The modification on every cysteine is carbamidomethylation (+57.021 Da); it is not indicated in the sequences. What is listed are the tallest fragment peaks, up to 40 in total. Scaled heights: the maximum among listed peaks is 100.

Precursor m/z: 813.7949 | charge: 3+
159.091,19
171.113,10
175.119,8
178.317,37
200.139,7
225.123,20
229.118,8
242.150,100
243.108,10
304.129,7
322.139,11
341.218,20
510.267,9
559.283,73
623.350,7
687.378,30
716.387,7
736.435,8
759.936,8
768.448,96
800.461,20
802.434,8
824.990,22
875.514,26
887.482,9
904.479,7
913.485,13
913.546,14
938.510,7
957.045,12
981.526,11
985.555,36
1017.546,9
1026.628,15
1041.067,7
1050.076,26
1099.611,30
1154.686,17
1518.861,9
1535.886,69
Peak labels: b2 at 242.150, y14^2 at 768.448, y5 at 559.283, y14 at 1535.886, y18^2 at 985.555, y6 at 687.378, y20^2 at 1099.611, y19^2 at 1050.076, y16^2 at 875.514, y15^2 at 824.990, y7 at 800.461, b2-NH3 at 225.123, b3 at 341.218, y10 at 1154.686, y9 at 1026.628, y8 at 913.546, y17^2 at 957.045, int GYT at 322.139, int GL at 171.113, int PNGLQ at 510.267, y14-NH3 at 1518.861, int VE at 229.118, y14-NH3^2 at 759.936, y1 at 175.119, int GYT-H2O at 304.129, int PNGLQL at 623.350, b8 at 904.479, y19-H2O^2 at 1041.067
Matches:
#1 LQVEGYTLPNGLQLLLKPGTER (0.99)
Mods: none
Formula: C110H183N29O33
Mass error: +3.9 ppm
Matched intensity: 83%
Observed mass: 2438.363 Da
Order not fixed by the main ion series: L1-Q2, P9-L12, P18-E21

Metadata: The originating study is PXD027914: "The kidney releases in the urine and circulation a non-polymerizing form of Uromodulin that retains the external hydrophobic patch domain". The sample: organism: Homo sapiens; method: Orbitrap Fusion Lumos, trypsin digest, EThcD. Digest: trypsin. The technique used to fragment the peptides was HCD.